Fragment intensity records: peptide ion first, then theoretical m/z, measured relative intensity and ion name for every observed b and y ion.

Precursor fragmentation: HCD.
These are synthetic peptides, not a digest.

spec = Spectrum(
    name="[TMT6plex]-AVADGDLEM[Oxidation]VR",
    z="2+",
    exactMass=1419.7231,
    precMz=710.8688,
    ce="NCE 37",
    MZ=[175.119,274.187,301.207,400.276,421.223,471.313,586.340,643.361,663.349,758.388,835.398,871.472,950.425,1000.515,1021.462,1120.530,1147.550,1246.619],
    y=[42.0,13.0,54.0,37.0,3.0,17.0,58.0,9.0,11.0,100.0,8.0,29.0,2.0,32.0,4.0,3.0,3.0,1.0],
    ion=["y1","y2","b1","b2","y3","b3","b4","b5","y5","b6","y7","b7","y8","b8","y9","y10","b9","b10"]
)

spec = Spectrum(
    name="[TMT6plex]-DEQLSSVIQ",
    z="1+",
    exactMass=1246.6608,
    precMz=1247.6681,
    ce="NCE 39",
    MZ=[147.076,260.160,345.197,474.240,602.298,715.382,802.414,889.446,988.515,1101.599],
    y=[5.0,3.0,48.0,66.0,100.0,39.0,40.0,32.0,6.0,2.0],
    ion=["y1","y2","b1","b2","b3","b4","b5","b6","b7","b8"]
)

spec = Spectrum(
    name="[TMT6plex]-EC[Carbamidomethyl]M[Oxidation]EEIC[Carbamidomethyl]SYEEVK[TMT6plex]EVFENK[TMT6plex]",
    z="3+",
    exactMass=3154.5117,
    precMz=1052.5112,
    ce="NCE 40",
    MZ=[359.213,376.276,490.319,519.243,619.361,676.403,725.937,766.430,790.458,795.321,854.980,865.498,924.364,980.027,994.541,1037.448,1060.043,1116.585,1245.627,1351.799,1450.867],
    y=[79.0,100.0,79.0,61.0,59.0,28.0,33.0,86.0,28.0,10.0,11.0,49.0,27.0,20.0,51.0,16.0,17.0,15.0,13.0,22.0,10.0],
    ion=["b1","y1","y2","b2","y3","y7^2","y8^2","y4","y9^2","b4","y10^2","y5","b5","y12^2","y6","b6","y13^2","y14^2","y16^2","y7","y8"]
)

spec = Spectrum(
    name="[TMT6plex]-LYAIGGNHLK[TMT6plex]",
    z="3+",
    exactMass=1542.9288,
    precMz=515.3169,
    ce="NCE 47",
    MZ=[313.713,343.254,376.276,489.360,506.318,577.355,626.419,690.439,747.460,804.482,854.505,918.525],
    y=[9.0,54.0,100.0,57.0,68.0,72.0,4.0,16.0,11.0,8.0,4.0,9.0],
    ion=["y3^2","b1","y1","y2","b2","b3","y3","b4","b5","b6","y6","b7"]
)

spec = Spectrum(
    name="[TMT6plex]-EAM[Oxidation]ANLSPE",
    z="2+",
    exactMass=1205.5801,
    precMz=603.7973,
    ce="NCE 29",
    MZ=[148.060,245.113,332.145,430.250,577.285,648.322,762.365,875.449,962.481],
    y=[1.0,100.0,9.0,1.0,6.0,4.0,15.0,16.0,63.0],
    ion=["y1","y2","y3","b2","b3","b4","b5","b6","b7"]
)

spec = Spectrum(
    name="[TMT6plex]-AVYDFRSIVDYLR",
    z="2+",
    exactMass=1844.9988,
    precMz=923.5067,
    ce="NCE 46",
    MZ=[175.119,288.203,301.207,400.276,451.266,491.271,534.787,563.339,566.293,584.827,591.329,665.362,678.366,698.377,825.434,865.478,981.536,1395.747],
    y=[100.0,10.0,78.0,43.0,89.0,5.0,3.0,17.0,6.0,11.0,4.0,4.0,67.0,10.0,9.0,9.0,5.0,3.0],
    ion=["y1","y2","b1","b2","y3","b6^2","b7^2","b3","y4","y9^2","b8^2","y5","b4","b10^2","b5","y7","b6","b10"]
)

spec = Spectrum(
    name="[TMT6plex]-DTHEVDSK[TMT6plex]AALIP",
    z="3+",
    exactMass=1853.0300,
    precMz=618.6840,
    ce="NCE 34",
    MZ=[116.071,229.155,292.156,345.197,356.677,406.211,446.245,463.724,507.241,583.304,685.869,712.346,721.388,756.907,813.449,869.991,926.442],
    y=[51.4,11.4,31.4,22.9,100.0,34.3,5.7,37.1,14.3,17.1,8.6,8.6,17.1,60.0,60.0,11.4,5.7],
    ion=["y1","y2","b3^2","b1","b4^2","b5^2","b2","b6^2","b7^2","b3","b8^2","b4","b9^2","b10^2","b11^2","b12^2","b6"]
)

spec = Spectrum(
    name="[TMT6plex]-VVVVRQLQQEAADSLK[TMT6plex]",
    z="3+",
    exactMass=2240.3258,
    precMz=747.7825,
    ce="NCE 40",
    MZ=[329.239,376.276,391.776,428.307,455.805,489.360,512.347,527.375,576.392,626.444,640.406,691.419,704.927,740.446,762.456,775.964,782.545,808.452,833.493,857.986,876.994,907.520,910.604,933.536,957.055,962.536,1023.688,1090.594,1151.746,1218.653,1279.805,1331.737,1408.847,1459.795,1479.885,1550.922,1665.948,1752.981,1866.065,1913.102],
    y=[53.0,77.0,17.0,41.0,6.0,22.0,4.0,55.0,100.0,38.0,15.0,42.0,39.0,18.0,31.0,12.0,11.0,4.0,94.0,4.0,14.0,10.0,3.0,4.0,25.0,18.0,5.0,10.0,9.0,6.0,3.0,3.0,6.0,3.0,2.0,3.0,12.0,2.0,1.0,2.0],
    ion=["b1","y1","b5^2","b2","b6^2","y2","b7^2","b3","y3","b4","b9^2","y4","b10^2","b11^2","y5","b12^2","b5","y12^2","y6","y13^2","b14^2","y14^2","b6","b15^2","y15^2","y7","b7","y8","b8","y9","b9","y10","b10","y11","b11","b12","b13","b14","b15","y15"]
)

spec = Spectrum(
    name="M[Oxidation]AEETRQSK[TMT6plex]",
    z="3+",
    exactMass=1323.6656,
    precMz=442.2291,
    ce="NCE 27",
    MZ=[219.080,348.122,374.237,376.276,424.761,463.308,489.283,553.804,589.322],
    y=[12.0,4.0,8.0,7.0,35.0,7.0,45.0,100.0,54.0],
    ion=["b2","b3","y4^2","y1","y5^2","y2","y6^2","y7^2","y8^2"]
)

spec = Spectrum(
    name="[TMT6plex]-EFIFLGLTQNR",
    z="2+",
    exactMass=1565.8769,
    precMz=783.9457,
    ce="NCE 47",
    MZ=[175.119,289.162,359.213,417.220,506.281,518.268,619.365,631.352,688.374,766.434,801.458,879.518,936.539,948.526,1061.610,1208.679],
    y=[41.0,8.0,100.0,7.0,66.0,5.0,40.0,2.0,6.0,26.0,4.0,6.0,10.0,5.0,2.0,2.0],
    ion=["y1","y2","b1","y3","b2","y4","b3","y5","y6","b4","y7","b5","b6","y8","y9","y10"]
)

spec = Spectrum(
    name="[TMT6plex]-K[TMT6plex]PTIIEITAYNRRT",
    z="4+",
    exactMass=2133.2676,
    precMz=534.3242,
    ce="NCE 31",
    MZ=[120.066,216.638,276.167,294.218,342.744,390.709,393.268,449.810,497.775,506.352,516.623,562.296,570.873,587.428,618.838,620.377,627.415,675.380,677.939,725.904,774.431],
    y=[2.0,2.0,2.0,100.0,2.0,2.0,6.0,22.0,39.0,26.0,10.0,4.0,87.0,8.0,10.0,6.0,15.0,6.0,6.0,4.0,63.0],
    ion=["y1","y3^2","y2","b1^2","b2^2","y6^2","b3^2","b4^2","y8^2","b5^2","y13^3","y9^2","b6^2","b1","y10^2","b12^3","b7^2","y11^2","b8^2","y12^2","y13^2"]
)